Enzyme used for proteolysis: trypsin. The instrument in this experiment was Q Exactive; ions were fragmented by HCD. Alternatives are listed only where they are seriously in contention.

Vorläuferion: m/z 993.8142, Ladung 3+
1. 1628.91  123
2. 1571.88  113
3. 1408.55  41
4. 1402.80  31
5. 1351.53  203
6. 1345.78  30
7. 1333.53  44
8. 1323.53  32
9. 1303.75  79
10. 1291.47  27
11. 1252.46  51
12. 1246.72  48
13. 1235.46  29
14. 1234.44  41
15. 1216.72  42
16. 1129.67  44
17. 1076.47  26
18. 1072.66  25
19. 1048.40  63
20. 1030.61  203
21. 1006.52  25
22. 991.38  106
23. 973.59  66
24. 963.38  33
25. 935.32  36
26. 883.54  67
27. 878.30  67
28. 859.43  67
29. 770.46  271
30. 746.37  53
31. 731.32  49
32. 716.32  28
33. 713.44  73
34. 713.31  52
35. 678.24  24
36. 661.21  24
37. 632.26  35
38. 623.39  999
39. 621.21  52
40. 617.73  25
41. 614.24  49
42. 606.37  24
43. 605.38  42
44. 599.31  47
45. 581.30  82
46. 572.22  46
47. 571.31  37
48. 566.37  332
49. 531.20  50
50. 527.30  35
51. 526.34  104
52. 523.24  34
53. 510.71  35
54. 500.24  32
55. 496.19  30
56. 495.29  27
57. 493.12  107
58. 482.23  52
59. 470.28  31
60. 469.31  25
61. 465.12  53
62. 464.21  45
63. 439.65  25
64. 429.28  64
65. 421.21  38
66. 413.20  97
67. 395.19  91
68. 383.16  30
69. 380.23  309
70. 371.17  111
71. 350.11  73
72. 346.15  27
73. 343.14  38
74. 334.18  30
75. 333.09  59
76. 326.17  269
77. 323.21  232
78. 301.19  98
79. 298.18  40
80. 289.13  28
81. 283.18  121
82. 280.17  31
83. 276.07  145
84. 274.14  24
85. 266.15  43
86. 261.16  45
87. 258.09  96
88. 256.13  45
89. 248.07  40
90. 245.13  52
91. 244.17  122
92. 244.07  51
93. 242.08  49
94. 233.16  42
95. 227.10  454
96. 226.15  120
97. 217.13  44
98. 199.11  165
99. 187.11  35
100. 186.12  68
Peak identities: [(244.17, "y2"), (429.28, "y3"), (526.34, "y4"), (623.39, "y5"), (770.46, "y6"), (883.54, "y7"), (1030.61, "y8"), (1129.67, "y9"), (1216.72, "y10"), (1303.75, "y11"), (1402.80, "y12"), (1628.91, "y14"), (276.07, "b2"), (333.09, "b3"), (493.12, "b4"), (621.21, "b5"), (878.30, "b7"), (439.65, "b7++"), (991.38, "b8"), (496.19, "b8++"), (1252.46, "b10"), (1351.53, "b11"), (226.15, "y2-H2O"), (1234.44, "b10-H2O"), (617.73, "b10-H2O++"), (1333.53, "b11-H2O"), (248.07, "a2"), (465.12, "a4"), (963.38, "a8"), (1323.53, "a11"), (256.13, "int. VSS-H2O"), (274.14, "int. VSS"), (280.17, "int. TVP-H2O"), (298.18, "int. TVP"), (326.17, "int. VPE"), (334.18, "int. SVF"), (346.15, "int. GC(cam)K"), (371.17, "int. PC(cam)I"), (380.23, "int. PPK(cam)"), (413.20, "int. PEVS"), (421.21, "int. SSVF"), (500.24, "int. PEVSS"), (527.30, "int. FPPK(cam)"), (531.20, "int. PC(cam)IC(cam)"), (632.26, "int. PC(cam)IC(cam)T"), (731.32, "int. PC(cam)IC(cam)TV")]
Assignment: DC(cam)GC(cam)KPC(cam)IC(cam)TVPEVSSVFIFPPK(cam)PK [possible, 50%] or DC(cam)GC(cam)KPC(cam)IC(cam)TVPEVSSVFIFPPKPK(cam) [unlikely, 25%] or none of these [unlikely, 25%]
The fragments leave the site open.
Observed mass: 2978.421 Da